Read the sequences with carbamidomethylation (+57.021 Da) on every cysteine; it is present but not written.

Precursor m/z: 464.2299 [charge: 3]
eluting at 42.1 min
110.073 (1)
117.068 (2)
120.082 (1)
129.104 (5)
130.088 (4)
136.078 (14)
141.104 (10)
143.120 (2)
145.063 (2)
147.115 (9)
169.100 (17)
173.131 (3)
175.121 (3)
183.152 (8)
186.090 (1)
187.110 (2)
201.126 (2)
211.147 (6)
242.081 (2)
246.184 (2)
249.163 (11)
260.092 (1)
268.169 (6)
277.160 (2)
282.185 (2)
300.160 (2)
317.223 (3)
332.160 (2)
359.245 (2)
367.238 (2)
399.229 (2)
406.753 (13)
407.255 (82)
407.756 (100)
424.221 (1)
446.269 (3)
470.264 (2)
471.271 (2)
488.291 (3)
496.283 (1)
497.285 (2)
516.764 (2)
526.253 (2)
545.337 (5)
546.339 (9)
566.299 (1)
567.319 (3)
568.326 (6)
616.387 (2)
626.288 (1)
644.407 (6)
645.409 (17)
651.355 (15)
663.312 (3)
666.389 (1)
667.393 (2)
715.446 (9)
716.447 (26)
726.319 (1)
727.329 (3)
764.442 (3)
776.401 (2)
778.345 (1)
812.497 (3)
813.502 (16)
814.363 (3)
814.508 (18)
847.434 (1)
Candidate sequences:
- GSDVNAALHYMGR, 0.90
Chemical formula: C58H91N19O19S; Theoretical neutral mass: 1389.6459 Da; Precursor error: +15.8 ppm; Explained intensity: 8%; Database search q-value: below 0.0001; Precursor neutral mass: 1389.668 Da; Residues the ladder does not order: G1-S2, N5-A6, Y10-G12
Interpreted peaks: 175.121 = y1+, 526.253 = y4+, 663.312 = y5+, 332.160 = y5++, 776.401 = y6+, 847.434 = y7+, 424.221 = y7++, 516.764 = y9++, 566.299 = y10++, 145.063 = b2+, 260.092 = b3+, 242.081 = b3-H2O+, 117.068 = a2+, 110.073 = immonium H, 136.078 = immonium Y
Probably co-isolated: IPAVVEAVK (2+, m/z 463.30): 147.115 = y1+, 211.147 = b2+, 246.184 = y2+, 282.185 = b3+, 317.223 = y3+, 446.269 = y4+, 545.337 = y5+, 644.407 = y6+, 715.446 = y7+, 812.497 = y8+

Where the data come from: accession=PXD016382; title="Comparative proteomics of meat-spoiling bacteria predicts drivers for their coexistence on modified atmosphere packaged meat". Conditions of this sample: material: bacterial cells; medium: meat simulation medium; time: exponential growth phase. The peptides come from proteins digested with trypsin. Run on Q Exactive HF-X, fragmented with HCD.